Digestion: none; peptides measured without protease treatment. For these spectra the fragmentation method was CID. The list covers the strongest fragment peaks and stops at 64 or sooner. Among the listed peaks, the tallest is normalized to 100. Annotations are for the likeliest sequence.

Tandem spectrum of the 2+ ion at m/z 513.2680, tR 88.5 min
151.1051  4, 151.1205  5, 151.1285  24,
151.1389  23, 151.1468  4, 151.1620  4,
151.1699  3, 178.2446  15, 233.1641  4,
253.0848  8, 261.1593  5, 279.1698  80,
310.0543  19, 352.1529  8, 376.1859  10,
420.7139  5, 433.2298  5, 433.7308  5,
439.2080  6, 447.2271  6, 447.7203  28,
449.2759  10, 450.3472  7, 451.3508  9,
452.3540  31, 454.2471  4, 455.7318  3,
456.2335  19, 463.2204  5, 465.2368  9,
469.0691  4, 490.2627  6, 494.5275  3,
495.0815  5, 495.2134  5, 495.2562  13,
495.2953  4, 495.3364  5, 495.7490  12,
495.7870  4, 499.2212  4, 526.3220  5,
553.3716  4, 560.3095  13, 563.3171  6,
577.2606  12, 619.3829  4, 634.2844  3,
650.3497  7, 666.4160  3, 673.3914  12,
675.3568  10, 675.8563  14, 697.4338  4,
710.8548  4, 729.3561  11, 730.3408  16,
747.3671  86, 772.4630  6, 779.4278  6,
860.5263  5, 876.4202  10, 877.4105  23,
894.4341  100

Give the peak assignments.
279.17 [y2], 449.28 [y4], 563.32 [y5], 650.35 [y6], 261.16 [b2], 376.19 [b3], 463.22 [b4], 577.26 [b5], 634.28 [b6], 747.37 [b7], 894.43 [b8], 729.36 [b7-H2O], 730.34 [b7-NH3], 876.42 [b8-H2O], 877.41 [b8-NH3], 233.16 [a2]

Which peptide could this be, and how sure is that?
FLDSNGLFL
Match confidence: 99%

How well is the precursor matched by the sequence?
Computed m/z 513.2687, giving -1.5 ppm error.

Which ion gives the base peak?
That peak, m/z 894.4341, is b8: the first 8 residues (FLDSNGLF), charge 1+.

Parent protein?
Ceroid-lipofuscinosis neuronal protein 6 (CLN6, Q9NWW5), residues 254 to 262.

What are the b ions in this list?
b2, b3, b4, b5, b6, b7 and b8.